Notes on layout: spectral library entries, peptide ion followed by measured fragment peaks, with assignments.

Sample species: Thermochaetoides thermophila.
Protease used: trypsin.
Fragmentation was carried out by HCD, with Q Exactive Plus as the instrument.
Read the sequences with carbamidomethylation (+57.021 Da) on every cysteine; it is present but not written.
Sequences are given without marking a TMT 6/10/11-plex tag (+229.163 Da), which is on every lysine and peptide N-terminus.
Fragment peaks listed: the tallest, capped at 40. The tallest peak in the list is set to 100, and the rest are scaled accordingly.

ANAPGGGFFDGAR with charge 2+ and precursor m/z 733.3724
110.071	6	?
120.080	11	imm(F)
158.092	6	y1-NH3
173.464	8	?
175.118	25	y1
230.169	54	tag ion
248.180	10	?
273.212	11	a1
301.207	17	b1
303.176	100	y3
376.274	16	?
387.253	7	a2
415.249	38	b2
426.759	6	?
458.289	28	a3
484.202	7	?
486.286	42	b3
502.212	7	?
530.275	14	?
565.278	8	?
678.284	8	?
700.850	10	?
711.380	21	?
724.365	19	precursor-H2O^2
724.854	18	precursor-NH3^2
754.402	16	b7
816.055	8	?
852.512	34	?
901.469	18	b8
936.570	9	?
963.435	7	y10-NH3
980.456	57	y10
1048.533	8	b9
1051.491	15	y11
1163.566	45	b10
1165.537	19	y12
1236.562	10	?
1309.660	9	?
1310.602	28	?
1311.599	70	?
ID confidence: 99%

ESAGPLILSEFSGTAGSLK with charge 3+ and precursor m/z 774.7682
120.081	13	imm(F)
136.075	5	?
173.463	5	?
173.472	4	?
217.082	5	internal SE
230.170	17	tag ion
248.180	8	?
296.196	5	?
312.155	5	?
312.190	4	?
336.181	17	?
376.275	42	y1
392.722	19	?
449.265	35	?
489.359	17	y2
505.807	15	?
517.281	5	b3
540.316	8	?
561.356	4	?
574.303	26	b4
576.391	20	y3
633.412	75	y4
704.449	28	y5
756.445	10	a6
784.439	100	b6
805.497	13	y6
844.507	8	y7-H2O
862.519	28	y7
869.530	8	a7
897.523	66	b7
931.543	7	y8-H2O
949.550	24	y8
1010.607	23	b8
1078.609	5	y9-H2O
1079.627	6	b9-H2O
1091.630	6	?
1096.617	9	y9
1097.630	13	b9
1208.669	4	b10-H2O
1226.681	15	b10
ID confidence: 99%